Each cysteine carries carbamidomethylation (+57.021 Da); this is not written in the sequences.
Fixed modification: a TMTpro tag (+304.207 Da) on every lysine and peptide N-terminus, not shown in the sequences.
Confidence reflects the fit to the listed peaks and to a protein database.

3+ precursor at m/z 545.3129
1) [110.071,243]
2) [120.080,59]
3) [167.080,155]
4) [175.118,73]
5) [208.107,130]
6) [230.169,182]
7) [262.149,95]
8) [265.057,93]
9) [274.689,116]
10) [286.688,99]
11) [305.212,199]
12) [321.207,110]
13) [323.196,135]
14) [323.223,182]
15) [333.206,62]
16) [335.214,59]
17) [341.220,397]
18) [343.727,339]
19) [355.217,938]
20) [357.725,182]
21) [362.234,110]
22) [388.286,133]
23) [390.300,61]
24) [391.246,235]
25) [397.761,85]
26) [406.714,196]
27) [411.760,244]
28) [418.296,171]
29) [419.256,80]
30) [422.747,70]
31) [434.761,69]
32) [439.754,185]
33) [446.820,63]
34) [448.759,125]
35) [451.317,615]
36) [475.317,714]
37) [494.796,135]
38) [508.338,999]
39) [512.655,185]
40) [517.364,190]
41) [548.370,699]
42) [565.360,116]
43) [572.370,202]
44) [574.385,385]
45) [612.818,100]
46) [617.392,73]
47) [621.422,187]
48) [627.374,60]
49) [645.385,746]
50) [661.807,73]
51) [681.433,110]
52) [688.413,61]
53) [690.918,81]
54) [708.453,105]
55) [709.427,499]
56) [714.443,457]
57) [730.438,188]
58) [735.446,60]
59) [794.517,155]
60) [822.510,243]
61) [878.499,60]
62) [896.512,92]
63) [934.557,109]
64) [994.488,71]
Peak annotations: 305.212 (intact tag); 390.300 (a1); 418.296 (b1); 451.317 (y1); 508.338 (y2); 517.364 (b2); 574.385 (b3); 621.422 (y3); 708.453 (y4); 730.438 (b5-H3PO4); 994.488 (b7-H2O)
Proposed peptides:
#1 LVGS(+79.97)SPSLGK at M+1: 90%
Residues the ladder does not order: S4-P6

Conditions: Sample details: fraction: 6. Proteolysis: trypsin. The fragmentation method was HCD.